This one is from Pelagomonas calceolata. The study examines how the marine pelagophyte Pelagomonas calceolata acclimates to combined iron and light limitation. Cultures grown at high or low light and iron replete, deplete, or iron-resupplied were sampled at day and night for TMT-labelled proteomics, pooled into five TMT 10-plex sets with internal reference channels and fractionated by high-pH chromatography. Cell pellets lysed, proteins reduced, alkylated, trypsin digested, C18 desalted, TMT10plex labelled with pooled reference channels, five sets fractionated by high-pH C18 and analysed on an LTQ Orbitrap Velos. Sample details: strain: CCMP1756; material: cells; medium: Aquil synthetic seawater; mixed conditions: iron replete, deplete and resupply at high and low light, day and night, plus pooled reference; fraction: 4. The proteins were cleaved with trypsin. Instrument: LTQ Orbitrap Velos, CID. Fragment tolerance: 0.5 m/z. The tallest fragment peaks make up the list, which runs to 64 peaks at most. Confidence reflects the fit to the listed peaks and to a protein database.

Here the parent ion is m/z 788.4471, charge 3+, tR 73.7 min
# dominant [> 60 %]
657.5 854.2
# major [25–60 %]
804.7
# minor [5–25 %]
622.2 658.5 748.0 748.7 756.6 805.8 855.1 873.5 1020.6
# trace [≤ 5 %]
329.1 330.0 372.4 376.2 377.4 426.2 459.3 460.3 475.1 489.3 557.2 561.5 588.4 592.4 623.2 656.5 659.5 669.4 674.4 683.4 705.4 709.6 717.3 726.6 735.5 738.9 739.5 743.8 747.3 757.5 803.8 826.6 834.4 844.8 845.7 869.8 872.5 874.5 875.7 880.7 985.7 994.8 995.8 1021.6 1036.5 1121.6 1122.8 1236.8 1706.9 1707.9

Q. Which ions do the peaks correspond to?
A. 376.2 is y1 +K[+229.1629]; 489.3 is y2 +L; 657.5 is y4 +PA; 756.6 is y5 +V; 622.2 is y9++; 372.4 is b2 +[+229.1629]-AA; 459.3 is b3 +S; 669.4 is b5 +PL; 873.5 is b7 +GF; 1020.6 is b8 +F; 1121.6 is b9 +T; 683.4 is b11++ +DE; 748.0 is b12++ +E; 804.7 is b13++ +L; 1706.9 is b14 +V; 854.2 is b14++; 994.8 is b17++ +PAL; 738.9 is b12-H2O++; 377.4 is y1 iso1; 460.3 is b3 iso1; 658.5 is y4 iso1; 757.5 is y5 iso1; 874.5 is b7 iso1; 1021.6 is b8 iso1; 1122.8 is b9 iso1; 1707.9 is b14 iso1

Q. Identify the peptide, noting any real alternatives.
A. [+229.1629]-AASPLGFFTDEELVPALK[+229.1629] (confidence 99%)